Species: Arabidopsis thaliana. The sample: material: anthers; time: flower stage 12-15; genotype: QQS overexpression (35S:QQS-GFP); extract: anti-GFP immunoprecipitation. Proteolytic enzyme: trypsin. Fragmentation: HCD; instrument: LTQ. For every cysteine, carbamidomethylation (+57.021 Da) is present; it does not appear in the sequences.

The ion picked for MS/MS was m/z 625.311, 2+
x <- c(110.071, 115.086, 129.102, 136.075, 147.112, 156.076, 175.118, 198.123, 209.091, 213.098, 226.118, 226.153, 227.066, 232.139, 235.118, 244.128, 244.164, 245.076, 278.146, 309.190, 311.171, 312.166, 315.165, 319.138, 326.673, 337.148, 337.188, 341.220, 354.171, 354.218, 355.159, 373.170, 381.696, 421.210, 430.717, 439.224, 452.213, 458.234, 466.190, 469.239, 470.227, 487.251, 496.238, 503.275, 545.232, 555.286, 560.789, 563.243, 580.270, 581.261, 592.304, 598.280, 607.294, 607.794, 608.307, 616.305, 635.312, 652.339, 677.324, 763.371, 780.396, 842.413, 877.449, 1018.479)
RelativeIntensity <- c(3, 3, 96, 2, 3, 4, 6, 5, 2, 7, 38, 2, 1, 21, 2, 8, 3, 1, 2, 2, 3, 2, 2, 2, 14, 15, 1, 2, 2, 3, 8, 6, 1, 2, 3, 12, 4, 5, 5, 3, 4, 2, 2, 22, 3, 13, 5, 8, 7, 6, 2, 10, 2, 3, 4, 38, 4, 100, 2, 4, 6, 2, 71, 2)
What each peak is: y1 +R 175.118; y2 +G 232.139; y4 +PE 458.234; y5 +P 555.286; y5 2+ 278.146; y6 +P 652.339; y6 2+ 326.673; y7 +Q 780.396; y8 +P 877.449; y8 2+ 439.224; y9 2+ +K 503.275; y10 2+ +D 560.789; b2 +ED 245.076; b3 +K 373.170; b4 +P 470.227; b5 +Q 598.280; b9 1018.479; y6-NH3 635.312; y7-NH3 763.371; y7-H2O 2+ 381.696; y8-NH3 2+ 430.717; b2-H2O 227.066; b3-H2O 355.159; b4-H2O 452.213; b5-H2O 580.270; b6-H2O 677.324; prec-H2O 2+ 616.305; int PQ-CO 198.123; int PQ 226.118; int KP 226.153; int DK 244.128; int PPPE 421.210; int DKPQ 469.239
Potential peptides:
1. EDKPQPPPEGR | 0.99
Explained intensity: 69%; Cleavages seen: 9 of 10; Precursor neutral mass: 1248.607 Da; Residues whose order the peaks leave open: P8-E9